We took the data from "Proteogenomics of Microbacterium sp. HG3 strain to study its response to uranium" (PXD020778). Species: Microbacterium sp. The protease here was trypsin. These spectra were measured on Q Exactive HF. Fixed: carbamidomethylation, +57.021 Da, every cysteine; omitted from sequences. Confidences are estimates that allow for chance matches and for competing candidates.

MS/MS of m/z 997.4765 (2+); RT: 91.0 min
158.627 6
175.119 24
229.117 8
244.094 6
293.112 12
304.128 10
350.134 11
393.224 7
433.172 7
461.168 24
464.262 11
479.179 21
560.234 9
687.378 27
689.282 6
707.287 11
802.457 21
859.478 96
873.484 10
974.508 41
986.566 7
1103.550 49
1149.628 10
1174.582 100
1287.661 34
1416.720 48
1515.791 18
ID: EGYEVEIAEDGPGALAAFR [99%]
Chemical formula: C88H132N22O31; Calculated mass: 1992.9429 Da; Share of listed intensity explained: 87%; Cleavages seen: 12 of 18; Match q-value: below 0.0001; From protein: Response regulator transcription factor (NMQ05_13705, A0ACD4B3B3); Observed mass: 1992.938 Da; Order not shown by the fragments: E1-Y3, P12-L15, A17-F18
Annotation:
- y1, 175.12
- y3, 393.22
- y4, 464.26
- y8, 802.46
- y9, 859.48
- y10, 974.51
- y11, 1103.55
- y12, 1174.58
- y13, 1287.66
- y14, 1416.72
- y15, 1515.79
- b3, 350.13
- b4, 479.18
- b6, 707.29
- b4-H2O, 461.17
- b5-H2O, 560.23
- b6-H2O, 689.28
- internal-EV, 229.12
- internal-YE, 293.11
Probable second peptide in the scan: TM[Oxidation]AATHELATALDGVDQVYLSVPSQSLR (3+), giving y6 687.38, y8 873.48, y9 986.57, y10 1149.63